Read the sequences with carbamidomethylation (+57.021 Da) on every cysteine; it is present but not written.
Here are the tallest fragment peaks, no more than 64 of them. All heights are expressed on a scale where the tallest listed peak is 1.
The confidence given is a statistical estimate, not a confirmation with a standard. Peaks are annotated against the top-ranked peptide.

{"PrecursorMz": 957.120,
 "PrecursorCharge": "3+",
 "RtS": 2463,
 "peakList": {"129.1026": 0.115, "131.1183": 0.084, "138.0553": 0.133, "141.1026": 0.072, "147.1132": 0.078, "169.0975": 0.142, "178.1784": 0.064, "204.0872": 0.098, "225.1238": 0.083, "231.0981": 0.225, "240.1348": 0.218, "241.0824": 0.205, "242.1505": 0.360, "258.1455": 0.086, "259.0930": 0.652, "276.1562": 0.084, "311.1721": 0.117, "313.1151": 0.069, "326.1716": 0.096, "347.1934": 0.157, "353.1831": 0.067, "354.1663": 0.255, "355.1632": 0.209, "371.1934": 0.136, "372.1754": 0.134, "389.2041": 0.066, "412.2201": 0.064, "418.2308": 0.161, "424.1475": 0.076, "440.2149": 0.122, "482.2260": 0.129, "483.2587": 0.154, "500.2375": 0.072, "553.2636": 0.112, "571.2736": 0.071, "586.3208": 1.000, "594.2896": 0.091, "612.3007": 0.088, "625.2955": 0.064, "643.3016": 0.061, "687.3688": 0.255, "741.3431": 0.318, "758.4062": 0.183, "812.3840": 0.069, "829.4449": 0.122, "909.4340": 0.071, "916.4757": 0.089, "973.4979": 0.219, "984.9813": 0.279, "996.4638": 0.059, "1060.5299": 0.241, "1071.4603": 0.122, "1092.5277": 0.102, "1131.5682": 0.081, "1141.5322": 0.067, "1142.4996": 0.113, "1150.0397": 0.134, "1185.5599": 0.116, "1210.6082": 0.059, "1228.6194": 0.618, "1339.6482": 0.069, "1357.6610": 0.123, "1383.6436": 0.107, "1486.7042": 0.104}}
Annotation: 586.32 y6, 259.09 b2, 1228.62 y14, 242.15 internal-LQ, 984.98 y21++, 687.37 y7, 354.17 b3-H2O, 1060.53 y12, 231.10 a2, 973.50 y11, 240.13 internal-APA, 355.16 internal-PAAD, 241.08 b2-H2O, 758.41 y8, 418.23 y4, 347.19 y3, 483.26 internal-PAADK, 169.10 internal-AP, 371.19 y8-NH3++, 1150.04 y25++, 372.18 b3, 482.23 b4-H2O, 1357.66 y15, 440.21 internal-PAAAE, 829.44 y9, 311.17 internal-APAA, 1185.56 y26++, 129.10 y1-H2O, 553.26 b5-H2O, 1383.64 b14, 1486.70 y16, 1092.53 y24++, 916.48 y10, 612.30 internal-PAADKE, 258.15 y2-H2O, 276.16 y2, 1131.57 y13, 147.11 y1, 141.10 internal-AP-CO, 500.24 b4, 571.27 b5, 1339.65 y15-H2O, 1141.53 y25-NH3++, 1210.61 y14-H2O
Leading candidate: EELQAN(+0.98)GSAPAADKEEPASGSAATPAAAEK
Match confidence: 98%
Chemical formula: C118H189N33O50
Monoisotopic mass: 2868.3261 Da
Share of listed intensity explained: 81%
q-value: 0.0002
Neutral mass: 2868.338 Da
Residues the ladder does not order: G7-A9, P10-K14, P25-A26

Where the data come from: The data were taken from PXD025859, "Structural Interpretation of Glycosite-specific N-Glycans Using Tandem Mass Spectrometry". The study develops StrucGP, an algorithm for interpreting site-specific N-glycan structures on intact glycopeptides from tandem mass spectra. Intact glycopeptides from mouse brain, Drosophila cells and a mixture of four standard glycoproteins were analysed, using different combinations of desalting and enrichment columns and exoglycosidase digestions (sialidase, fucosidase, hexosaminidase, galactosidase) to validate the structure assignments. Sample conditions: organism: Mus musculus; material: brain; treatment: hexosaminidase. Digestion was done with trypsin. How were the spectra acquired? On Orbitrap Fusion Lumos, using HCD.